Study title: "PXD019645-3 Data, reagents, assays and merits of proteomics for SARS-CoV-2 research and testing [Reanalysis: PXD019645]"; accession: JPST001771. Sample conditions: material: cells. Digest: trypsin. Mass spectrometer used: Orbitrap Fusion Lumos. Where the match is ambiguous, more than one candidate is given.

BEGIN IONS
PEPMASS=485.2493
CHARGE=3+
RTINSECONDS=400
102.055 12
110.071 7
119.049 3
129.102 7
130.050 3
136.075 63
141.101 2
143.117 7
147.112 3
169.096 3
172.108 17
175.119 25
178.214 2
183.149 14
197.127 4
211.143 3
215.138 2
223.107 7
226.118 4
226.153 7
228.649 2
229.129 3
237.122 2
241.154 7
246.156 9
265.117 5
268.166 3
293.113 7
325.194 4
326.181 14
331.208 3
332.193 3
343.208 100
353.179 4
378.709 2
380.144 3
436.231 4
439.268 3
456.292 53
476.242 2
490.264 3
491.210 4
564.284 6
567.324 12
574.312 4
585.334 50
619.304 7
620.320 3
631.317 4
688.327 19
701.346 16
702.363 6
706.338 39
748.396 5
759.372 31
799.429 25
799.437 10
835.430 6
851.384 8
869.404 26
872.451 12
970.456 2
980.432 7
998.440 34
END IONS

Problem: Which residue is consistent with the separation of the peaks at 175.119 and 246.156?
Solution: The distance between the peaks is 71.037, which fits the residue mass of alanine (A), 71.037.

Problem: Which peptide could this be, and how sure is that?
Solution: KPTYESYELPAR 99%

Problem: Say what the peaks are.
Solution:
ion	m/z
Imm-E	102.055
Imm-Y	136.075
internal PA-CO	141.101
internal PA	169.096
y(3)++	172.108
y(1)	175.119
internal LP-CO	183.149
internal LP	211.143
b(2)	226.153
y(4)++	228.649
y(2)-NH3	229.129
b(4)-NH3++	237.122
y(2)	246.156
internal TY	265.117
internal YE	293.113
y(3)-NH3	326.181
y(3)	343.208
internal YES	380.144
y(4)-NH3	439.268
y(4)	456.292
b(4)	490.264
b(8)-NH3++	491.210
y(5)-H2O	567.324
y(5)	585.334
b(5)	619.304
b(6)-H2O	688.327
b(6)	706.338
y(6)	748.396
y(7)	835.430
b(7)-H2O	851.384
b(7)	869.404
b(8)-H2O	980.432
b(8)	998.440

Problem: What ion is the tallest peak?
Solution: mz=343.208; ion=y(3); description=the last 3 residues (PAR), charge 1+

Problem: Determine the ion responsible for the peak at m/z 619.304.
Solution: The peak at m/z 619.304 is assigned to b(5), which represents the first 5 residues (KPTYE), charge 1+.